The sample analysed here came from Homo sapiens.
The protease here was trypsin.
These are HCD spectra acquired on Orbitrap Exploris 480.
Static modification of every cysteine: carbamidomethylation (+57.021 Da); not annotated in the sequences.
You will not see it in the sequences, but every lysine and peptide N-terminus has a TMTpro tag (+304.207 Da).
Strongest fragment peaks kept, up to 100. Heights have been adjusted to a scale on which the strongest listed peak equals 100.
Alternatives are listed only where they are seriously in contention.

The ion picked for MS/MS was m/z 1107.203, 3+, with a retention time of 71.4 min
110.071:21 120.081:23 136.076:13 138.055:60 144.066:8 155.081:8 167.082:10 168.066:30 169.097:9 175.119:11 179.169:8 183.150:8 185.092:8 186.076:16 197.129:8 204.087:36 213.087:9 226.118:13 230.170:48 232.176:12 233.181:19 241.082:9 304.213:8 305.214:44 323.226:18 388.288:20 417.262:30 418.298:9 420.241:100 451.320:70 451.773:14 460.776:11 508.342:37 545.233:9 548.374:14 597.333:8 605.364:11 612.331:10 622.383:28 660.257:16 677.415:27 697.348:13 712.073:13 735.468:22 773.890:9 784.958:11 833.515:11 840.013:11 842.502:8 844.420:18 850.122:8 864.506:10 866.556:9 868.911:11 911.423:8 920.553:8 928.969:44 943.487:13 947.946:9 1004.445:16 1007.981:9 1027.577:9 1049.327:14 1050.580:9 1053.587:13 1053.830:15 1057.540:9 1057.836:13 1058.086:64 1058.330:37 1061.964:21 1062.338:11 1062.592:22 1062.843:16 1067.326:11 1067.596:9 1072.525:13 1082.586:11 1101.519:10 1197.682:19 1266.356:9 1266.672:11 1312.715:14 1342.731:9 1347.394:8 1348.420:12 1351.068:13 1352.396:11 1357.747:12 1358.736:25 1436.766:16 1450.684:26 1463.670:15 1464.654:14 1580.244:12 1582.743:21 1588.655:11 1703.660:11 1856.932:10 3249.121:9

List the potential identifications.
N(deam)GYGFVEFEDSRDADDAVYELNGK
How sure: secure

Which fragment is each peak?
120.081 -> Imm-F, 136.076 -> Imm-Y, 305.214 -> cleaved tag, 420.241 -> b1, 451.320 -> y1, 508.342 -> y2, 605.364 -> y3-NH3, 612.331 -> a3, 622.383 -> y3, 697.348 -> b4, 735.468 -> y4, 844.420 -> b5, 864.506 -> y5, 911.423 -> b13^2+, 928.969 -> y14^2+, 943.487 -> b6, 1004.445 -> b15^2+, 1027.577 -> y6, 1061.964 -> b16^2+, 1072.525 -> b7, 1101.519 -> precursor-NH3^3+, 1197.682 -> y8, 1312.715 -> y9, 1450.684 -> y23^2+, 1463.670 -> b10, 1856.932 -> y14

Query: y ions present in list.
y1, y2, y3, y4, y5, y6, y8, y9, y14 and y23.

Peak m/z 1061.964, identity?
m/z 1061.964 is assigned as b16^2+, that is, the first 16 residues (NGYGFVEFEDSRDADD), charge 2+.

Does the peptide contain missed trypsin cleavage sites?
The count is 1, after R12.

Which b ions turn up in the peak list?
b1, b4, b5, b6, b7, b10, b13, b15 and b16.